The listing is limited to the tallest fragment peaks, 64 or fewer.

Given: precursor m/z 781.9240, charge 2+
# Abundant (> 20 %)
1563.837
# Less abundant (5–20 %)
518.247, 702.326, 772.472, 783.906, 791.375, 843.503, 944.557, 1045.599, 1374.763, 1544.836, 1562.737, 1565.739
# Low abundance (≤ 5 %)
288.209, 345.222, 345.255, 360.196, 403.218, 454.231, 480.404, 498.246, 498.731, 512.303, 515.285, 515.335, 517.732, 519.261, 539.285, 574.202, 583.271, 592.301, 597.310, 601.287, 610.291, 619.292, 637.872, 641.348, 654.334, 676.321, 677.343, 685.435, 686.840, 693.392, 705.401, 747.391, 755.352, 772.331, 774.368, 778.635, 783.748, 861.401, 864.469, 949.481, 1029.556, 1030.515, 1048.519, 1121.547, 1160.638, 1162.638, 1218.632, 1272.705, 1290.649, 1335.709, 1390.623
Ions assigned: 1374.763 (y13); 772.472 (y8); 843.503 (y9); 944.557 (y10); 518.247 (b4); 702.326 (b6-H2O); 791.375 (b7); 1045.599 (y11); 515.335 (y5); 1160.638 (y12); 685.435 (y7); 1218.632 (b12); 601.287 (b5-H2O); 403.218 (b3); 345.222 (y3); 1048.519 (b10); 619.292 (b5); 1030.515 (b10-H2O); 288.209 (y2)
Interpretation: TSK[hydroxyisobutyryl]DTTASAVAVGLR
Confidence: 90%
Alternatives: none in contention
Chemical formula: C65H115N19O25; Monoisotopic mass: 1561.8311 Da; Matched intensity: 28%; Backbone bonds with an ion: 10 of 14; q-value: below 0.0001; Protein match: Trifunctional enzyme subunit alpha, mitochondrial (Hadha, Q8BMS1); Residues: 517-531; Observed mass: 1561.833 Da; Residues whose order the peaks leave open: T1-S2, A9-V10, A11-V12, L14-R15

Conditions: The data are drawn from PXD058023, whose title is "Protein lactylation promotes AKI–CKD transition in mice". Species sampled: Mus musculus. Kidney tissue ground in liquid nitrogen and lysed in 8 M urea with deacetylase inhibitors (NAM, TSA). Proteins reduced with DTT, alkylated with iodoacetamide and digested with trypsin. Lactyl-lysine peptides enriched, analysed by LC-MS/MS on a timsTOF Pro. Sample conditions: material: kidney. The protease used was trypsin. Spectra were acquired on timsTOF Pro. Where isotope peaks gave a fragment's charge, it was converted to its singly charged m/z.